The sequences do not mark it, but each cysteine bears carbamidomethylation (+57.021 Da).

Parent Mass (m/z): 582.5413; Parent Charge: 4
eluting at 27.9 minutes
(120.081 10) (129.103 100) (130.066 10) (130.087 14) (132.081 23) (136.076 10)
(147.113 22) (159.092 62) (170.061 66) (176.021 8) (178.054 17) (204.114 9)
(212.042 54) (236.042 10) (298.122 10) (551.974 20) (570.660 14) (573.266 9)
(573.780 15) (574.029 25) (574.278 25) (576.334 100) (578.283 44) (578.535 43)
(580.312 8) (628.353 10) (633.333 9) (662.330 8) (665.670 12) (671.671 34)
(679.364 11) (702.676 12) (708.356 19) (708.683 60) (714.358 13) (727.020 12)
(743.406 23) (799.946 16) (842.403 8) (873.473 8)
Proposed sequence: WQDEDGKKQLEKDFSSMKK (good, 90%)
Mods: none; Chemical formula: C101H159N27O34S; Error: +4.2 ppm; Backbone bonds with an ion: 7 of 18; From protein: Large ribosomal subunit protein uL3 (RPL3, P39023); Residues the ladder does not order: E4-D5, G6-K12, D13-F14, S15-K18
Labelled peaks:
147.113: y1+
580.312: y5+
842.403: y7+
551.974: y14+++
633.333: y16+++
671.671: y17+++
714.358: y18+++
129.103: y1-H2O+
130.087: y1-NH3+
662.330: y11-NH3++
298.122: b2-NH3+
578.283: parent-NH3++++
120.081: F immonium
159.092: W immonium
578.535: parent-NH3++++ 13C

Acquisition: Biological source: Homo sapiens. The sample: strain: HUVEC; material: endothelial cell lysate immunoprecipitate; treatment: untreated; time: 0 min; extract: control IP (mouse IgG); method: nanoLC-MS/MS Q Exactive, label-free DDA. Peptides were produced with trypsin as the protease. Fragmentation was carried out by HCD.